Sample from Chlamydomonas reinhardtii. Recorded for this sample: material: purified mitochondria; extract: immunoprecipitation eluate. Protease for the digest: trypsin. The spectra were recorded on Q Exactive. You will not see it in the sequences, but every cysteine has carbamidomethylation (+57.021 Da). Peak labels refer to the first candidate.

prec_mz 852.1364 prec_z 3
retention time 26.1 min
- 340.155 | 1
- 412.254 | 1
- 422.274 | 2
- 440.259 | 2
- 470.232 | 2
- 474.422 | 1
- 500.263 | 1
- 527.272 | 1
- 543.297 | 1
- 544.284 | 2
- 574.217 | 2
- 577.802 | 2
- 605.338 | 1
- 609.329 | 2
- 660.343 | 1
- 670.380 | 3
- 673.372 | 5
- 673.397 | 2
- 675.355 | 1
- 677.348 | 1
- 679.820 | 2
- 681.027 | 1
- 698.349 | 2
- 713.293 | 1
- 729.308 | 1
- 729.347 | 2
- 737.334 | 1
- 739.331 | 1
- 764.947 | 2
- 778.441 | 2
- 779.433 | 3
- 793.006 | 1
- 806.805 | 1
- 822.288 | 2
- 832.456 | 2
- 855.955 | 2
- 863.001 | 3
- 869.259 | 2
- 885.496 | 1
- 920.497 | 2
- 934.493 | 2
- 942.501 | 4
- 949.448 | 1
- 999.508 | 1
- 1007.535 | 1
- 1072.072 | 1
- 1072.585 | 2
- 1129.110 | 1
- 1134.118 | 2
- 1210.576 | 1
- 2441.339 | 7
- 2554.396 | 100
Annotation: y11 at 999.508, y11 2+ at 500.263, y13 2+ at 605.338, y19 2+ at 942.501, y21 2+ at 1072.072, y24 at 2441.339, b4 at 412.254, b5 at 543.297, b11 2+ at 609.329, b12 2+ at 673.372, b14 2+ at 778.441, precursor at 2554.396
Leading candidate: IGQIMKPNTPHKPLPATAGEGAVAR (prob. 0.90)
Chemical formula: C112H188N34O32S; Monoisotopic mass: 2553.3850 Da; Intensity explained: 66%; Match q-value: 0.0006; Protein match: Succinate dehydrogenase [ubiquinone] flavoprotein subunit, mitochondrial (CHLRE_14g619133v5, A8HP06); Residues: 460-484; Taxon: Chlamydomonas reinhardtii; Precursor neutral mass: 2553.387 Da